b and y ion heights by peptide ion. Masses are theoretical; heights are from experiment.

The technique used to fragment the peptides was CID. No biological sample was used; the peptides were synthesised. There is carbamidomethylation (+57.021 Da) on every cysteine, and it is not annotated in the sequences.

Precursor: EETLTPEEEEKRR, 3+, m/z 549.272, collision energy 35
1) pk 1187.495 0.001 "b10"
2) pk 1072.538 0.001 "y8"
3) pk 975.485 0.001 "y7"
4) pk 929.410 0.001 "b8"
5) pk 846.443 0.001 "y6"
6) pk 800.367 0.001 "b7"
7) pk 758.884 0.004 "y12++"
8) pk 736.349 0.002 "b12++"
9) pk 717.400 0.001 "y5"
10) pk 694.362 0.259 "y11++"
11) pk 671.325 0.001 "b6"
12) pk 658.299 0.001 "b11++"
13) pk 643.839 0.133 "y10++"
14) pk 587.297 1.000 "y9++"
15) pk 574.272 0.004 "b5"
16) pk 536.773 0.820 "y8++"
17) pk 488.246 0.015 "y7++"
18) pk 473.224 0.004 "b4"
19) pk 459.315 0.002 "y3"
20) pk 423.725 0.026 "y6++"
21) pk 360.140 0.005 "b3"
22) pk 359.204 0.007 "y5++"
23) pk 331.220 0.001 "y2"
24) pk 294.682 0.004 "y4++"
25) pk 259.092 0.015 "b2"
26) pk 230.161 0.009 "y3++"
27) pk 175.119 0.002 "y1"

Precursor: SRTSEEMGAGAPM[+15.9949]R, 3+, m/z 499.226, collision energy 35
1) pk 1077.463 0.016 "b11"
2) pk 1006.426 0.011 "b10"
3) pk 949.404 0.029 "b9"
4) pk 878.367 0.072 "b8"
5) pk 821.346 0.100 "b7"
6) pk 806.365 0.002 "y8"
7) pk 690.305 0.052 "b6"
8) pk 675.324 0.122 "y7"
9) pk 661.279 0.037 "b13++"
10) pk 626.768 0.015 "y12++"
11) pk 618.303 0.080 "y6"
12) pk 587.761 0.012 "b12++"
13) pk 576.245 0.002 "y11++"
14) pk 561.263 0.027 "b5"
15) pk 547.266 0.797 "y5"
16) pk 539.235 0.984 "b11++"
17) pk 532.729 0.009 "y10++"
18) pk 490.244 0.249 "y4"
19) pk 475.206 1.000 "b9++"
20) pk 468.207 0.030 "y9++"
21) pk 439.687 0.113 "b8++"
22) pk 432.220 0.016 "b4"
23) pk 419.207 0.629 "y3"
24) pk 411.177 0.124 "b7++"
25) pk 403.686 0.075 "y8++"
26) pk 345.656 0.003 "b6++"
27) pk 345.188 0.003 "b3"
28) pk 338.166 0.147 "y7++"
29) pk 322.154 0.006 "y2"
30) pk 309.655 0.083 "y6++"
31) pk 274.136 0.031 "y5++"
32) pk 245.626 0.030 "y4++"
33) pk 244.140 0.009 "b2"
34) pk 210.107 0.045 "y3++"
35) pk 175.119 0.021 "y1"

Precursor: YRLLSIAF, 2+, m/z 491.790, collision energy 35
1) pk 819.509 0.015 "y7"
2) pk 817.493 1.000 "b7"
3) pk 746.456 0.348 "b6"
4) pk 663.408 0.022 "y6"
5) pk 633.372 0.043 "b5"
6) pk 550.324 0.006 "y5"
7) pk 546.340 0.125 "b4"
8) pk 437.239 0.079 "y4"
9) pk 433.256 0.010 "b3"
10) pk 410.258 0.005 "y7++"
11) pk 409.250 0.368 "b7++"
12) pk 373.732 0.016 "b6++"
13) pk 350.207 0.028 "y3"
14) pk 320.172 0.021 "b2"
15) pk 273.674 0.001 "b4++"
16) pk 237.123 0.222 "y2"
17) pk 166.086 0.341 "y1"

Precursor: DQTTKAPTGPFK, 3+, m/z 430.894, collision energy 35
1) pk 1047.583 0.001 "y10"
2) pk 946.536 0.001 "y9"
3) pk 843.421 0.002 "b8"
4) pk 717.393 0.017 "y7"
5) pk 646.356 0.132 "y6"
6) pk 645.320 0.094 "b6"
7) pk 588.325 0.017 "y11++"
8) pk 574.283 0.010 "b5"
9) pk 572.785 0.039 "b11++"
10) pk 549.303 0.059 "y5"
11) pk 524.295 1.000 "y10++"
12) pk 499.251 0.009 "b10++"
13) pk 473.771 0.326 "y9++"
14) pk 450.725 0.005 "b9++"
15) pk 448.255 0.052 "y4"
16) pk 446.188 0.009 "b4"
17) pk 423.248 0.036 "y8++"
18) pk 422.214 0.133 "b8++"
19) pk 391.234 0.018 "y3"
20) pk 371.690 0.029 "b7++"
21) pk 359.200 0.038 "y7++"
22) pk 345.140 0.055 "b3"
23) pk 323.682 0.296 "y6++"
24) pk 323.164 0.048 "b6++"
25) pk 294.181 0.013 "y2"
26) pk 287.645 0.011 "b5++"
27) pk 275.155 0.001 "y5++"
28) pk 244.093 0.435 "b2"
29) pk 224.631 0.011 "y4++"
30) pk 196.121 0.004 "y3++"
31) pk 147.113 0.012 "y1"

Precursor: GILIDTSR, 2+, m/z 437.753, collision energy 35
1) pk 817.478 0.001 "y7"
2) pk 704.394 1.000 "y6"
3) pk 700.388 0.009 "b7"
4) pk 613.356 0.018 "b6"
5) pk 591.310 0.526 "y5"
6) pk 512.308 0.038 "b5"
7) pk 478.226 0.443 "y4"
8) pk 409.243 0.027 "y7++"
9) pk 397.281 0.236 "b4"
10) pk 363.199 0.051 "y3"
11) pk 352.701 0.452 "y6++"
12) pk 296.158 0.002 "y5++"
13) pk 284.197 0.291 "b3"
14) pk 262.151 0.020 "y2"
15) pk 175.119 0.043 "y1"
16) pk 171.113 0.354 "b2"

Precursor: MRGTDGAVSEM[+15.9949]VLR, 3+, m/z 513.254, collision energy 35
1) pk 1250.604 0.001 "y12"
2) pk 1250.550 0.001 "b12"
3) pk 1151.482 0.002 "b11"
4) pk 1092.535 0.001 "y10"
5) pk 1004.447 0.008 "b10"
6) pk 977.508 0.001 "y9"
7) pk 920.487 0.001 "y8"
8) pk 875.404 0.032 "b9"
9) pk 849.450 0.058 "y7"
10) pk 788.372 0.380 "b8"
11) pk 750.381 1.000 "y6"
12) pk 689.304 0.631 "b7"
13) pk 682.321 0.844 "b13++"
14) pk 663.349 0.284 "y5"
15) pk 625.806 0.384 "y12++"
16) pk 625.779 0.384 "b12++"
17) pk 618.266 0.064 "b6"
18) pk 597.295 0.013 "y11++"
19) pk 576.245 0.135 "b11++"
20) pk 561.245 0.064 "b5"
21) pk 546.771 0.013 "y10++"
22) pk 534.307 0.298 "y4"
23) pk 502.727 0.228 "b10++"
24) pk 489.258 0.067 "y9++"
25) pk 460.747 0.029 "y8++"
26) pk 446.218 0.026 "b4"
27) pk 438.206 0.184 "b9++"
28) pk 425.229 0.456 "y7++"
29) pk 394.690 0.537 "b8++"
30) pk 387.271 0.161 "y3"
31) pk 375.694 0.766 "y6++"
32) pk 345.170 0.106 "b3"
33) pk 345.155 0.106 "b7++"
34) pk 332.178 0.048 "y5++"
35) pk 309.637 0.007 "b6++"
36) pk 288.203 0.248 "y2"
37) pk 288.149 0.248 "b2"
38) pk 281.126 0.006 "b5++"
39) pk 267.657 0.031 "y4++"
40) pk 194.139 0.001 "y3++"
41) pk 175.119 0.221 "y1"
42) pk 173.089 0.008 "b3++"

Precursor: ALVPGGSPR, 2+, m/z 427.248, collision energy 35
1) pk 782.452 0.001 "y8"
2) pk 679.377 0.003 "b8"
3) pk 669.368 0.045 "y7"
4) pk 582.325 0.003 "b7"
5) pk 570.299 1.000 "y6"
6) pk 495.293 0.003 "b6"
7) pk 473.247 0.015 "y5"
8) pk 438.271 0.005 "b5"
9) pk 416.225 0.017 "y4"
10) pk 391.730 0.004 "y8++"
11) pk 381.250 0.010 "b4"
12) pk 359.204 0.003 "y3"
13) pk 335.188 0.201 "y7++"
14) pk 285.653 0.588 "y6++"
15) pk 284.197 0.452 "b3"
16) pk 272.172 0.004 "y2"
17) pk 237.127 0.001 "y5++"
18) pk 185.128 0.178 "b2"
19) pk 175.119 0.004 "y1"

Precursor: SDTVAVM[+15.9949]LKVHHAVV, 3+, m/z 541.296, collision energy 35
1) pk 1148.661 0.001 "y10"
2) pk 1060.571 0.001 "b10"
3) pk 1049.592 0.001 "y9"
4) pk 961.502 0.002 "b9"
5) pk 902.557 0.003 "y8"
6) pk 833.407 0.007 "b8"
7) pk 789.473 0.004 "y7"
8) pk 767.924 0.052 "y14++"
9) pk 752.901 0.628 "b14++"
10) pk 710.411 0.722 "y13++"
11) pk 703.366 0.085 "b13++"
12) pk 667.848 0.018 "b12++"
13) pk 661.378 0.137 "y6"
14) pk 659.887 0.807 "y12++"
15) pk 610.353 1.000 "y11++"
16) pk 599.318 0.007 "b11++"
17) pk 574.834 0.178 "y10++"
18) pk 573.288 0.016 "b6"
19) pk 562.310 0.022 "y5"
20) pk 530.789 0.012 "b10++"
21) pk 525.300 0.092 "y9++"
22) pk 481.255 0.018 "b9++"
23) pk 474.219 0.263 "b5"
24) pk 451.782 0.008 "y8++"
25) pk 425.251 0.030 "y4"
26) pk 403.182 0.064 "b4"
27) pk 395.240 0.034 "y7++"
28) pk 331.193 0.006 "y6++"
29) pk 304.114 0.094 "b3"
30) pk 288.192 0.006 "y3"
31) pk 217.155 0.040 "y2"
32) pk 213.129 0.003 "y4++"
33) pk 203.066 0.104 "b2"

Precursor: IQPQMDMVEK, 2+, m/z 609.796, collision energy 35
1) pk 1105.502 0.005 "y9"
2) pk 1072.480 0.017 "b9"
3) pk 977.443 1.000 "y8"
4) pk 943.438 0.009 "b8"
5) pk 880.390 0.005 "y7"
6) pk 844.369 0.003 "b7"
7) pk 752.332 0.010 "y6"
8) pk 713.329 0.010 "b6"
9) pk 621.291 0.008 "y5"
10) pk 598.302 0.014 "b5"
11) pk 553.254 0.027 "y9++"
12) pk 506.264 0.013 "y4"
13) pk 489.225 0.371 "y8++"
14) pk 467.261 0.006 "b4"
15) pk 440.699 0.001 "y7++"
16) pk 375.224 0.003 "y3"
17) pk 339.203 0.002 "b3"
18) pk 311.149 0.003 "y5++"
19) pk 276.155 0.006 "y2"
20) pk 242.150 0.234 "b2"